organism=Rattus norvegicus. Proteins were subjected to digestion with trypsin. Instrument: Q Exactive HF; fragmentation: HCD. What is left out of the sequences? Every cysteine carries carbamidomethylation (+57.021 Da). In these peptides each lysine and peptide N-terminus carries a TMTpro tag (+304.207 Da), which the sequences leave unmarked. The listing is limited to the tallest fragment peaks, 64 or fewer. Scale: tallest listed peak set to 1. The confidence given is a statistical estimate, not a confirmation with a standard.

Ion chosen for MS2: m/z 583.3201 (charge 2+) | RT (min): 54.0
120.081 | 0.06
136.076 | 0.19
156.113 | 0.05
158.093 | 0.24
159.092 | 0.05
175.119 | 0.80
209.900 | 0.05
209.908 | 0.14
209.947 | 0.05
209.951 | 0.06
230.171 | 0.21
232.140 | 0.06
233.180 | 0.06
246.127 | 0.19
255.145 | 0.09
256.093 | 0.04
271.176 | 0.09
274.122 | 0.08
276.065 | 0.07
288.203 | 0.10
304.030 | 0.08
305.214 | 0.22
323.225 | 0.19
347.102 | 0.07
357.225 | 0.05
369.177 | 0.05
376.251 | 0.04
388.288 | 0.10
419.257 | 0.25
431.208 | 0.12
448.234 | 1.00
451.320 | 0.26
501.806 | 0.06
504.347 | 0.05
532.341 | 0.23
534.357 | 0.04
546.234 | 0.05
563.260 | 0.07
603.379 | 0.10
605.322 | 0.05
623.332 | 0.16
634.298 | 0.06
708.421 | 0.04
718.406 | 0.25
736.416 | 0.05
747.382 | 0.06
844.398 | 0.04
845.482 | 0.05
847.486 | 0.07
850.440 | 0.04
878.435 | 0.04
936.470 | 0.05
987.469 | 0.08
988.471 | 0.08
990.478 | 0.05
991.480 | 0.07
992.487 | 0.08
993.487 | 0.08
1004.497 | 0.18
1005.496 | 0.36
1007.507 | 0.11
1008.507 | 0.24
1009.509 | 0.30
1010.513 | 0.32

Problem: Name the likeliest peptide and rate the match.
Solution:
* NLADCLR (0.99)

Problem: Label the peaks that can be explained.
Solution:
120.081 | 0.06 none
136.076 | 0.19 none
156.113 | 0.05 none
158.093 | 0.24 y(1)-NH3
159.092 | 0.05 none
175.119 | 0.80 y(1)
209.900 | 0.05 none
209.908 | 0.14 none
209.947 | 0.05 none
209.951 | 0.06 none
230.171 | 0.21 none
232.140 | 0.06 none
233.180 | 0.06 none
246.127 | 0.19 int(CL-CO)
255.145 | 0.09 none
256.093 | 0.04 none
271.176 | 0.09 y(2)-NH3
274.122 | 0.08 int(CL)
276.065 | 0.07 int(DC)
288.203 | 0.10 y(2)
304.030 | 0.08 none
305.214 | 0.22 cleaved tag
323.225 | 0.19 none
347.102 | 0.07 int(ADC)
357.225 | 0.05 none
369.177 | 0.05 none
376.251 | 0.04 none
388.288 | 0.10 none
419.257 | 0.25 b(1)
431.208 | 0.12 y(3)-NH3
448.234 | 1.00 y(3)
451.320 | 0.26 none
501.806 | 0.06 none
504.347 | 0.05 a(2)
532.341 | 0.23 b(2)
534.357 | 0.04 none
546.234 | 0.05 y(4)-NH3
563.260 | 0.07 y(4)
603.379 | 0.10 b(3)
605.322 | 0.05 none
623.332 | 0.16 none
634.298 | 0.06 y(5)
708.421 | 0.04 none
718.406 | 0.25 b(4)
736.416 | 0.05 none
747.382 | 0.06 y(6)
844.398 | 0.04 none
845.482 | 0.05 none
847.486 | 0.07 none
850.440 | 0.04 a(5)
878.435 | 0.04 b(5)
936.470 | 0.05 none
987.469 | 0.08 none
988.471 | 0.08 none
990.478 | 0.05 none
991.480 | 0.07 none
992.487 | 0.08 none
993.487 | 0.08 none
1004.497 | 0.18 none
1005.496 | 0.36 none
1007.507 | 0.11 none
1008.507 | 0.24 none
1009.509 | 0.30 none
1010.513 | 0.32 none

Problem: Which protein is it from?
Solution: Proteasome subunit beta type-2 (Psmb2, P40307), residues 87 to 93.

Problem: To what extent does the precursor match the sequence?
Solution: Theoretical m/z = 583.3196, thus error = +0.9 ppm.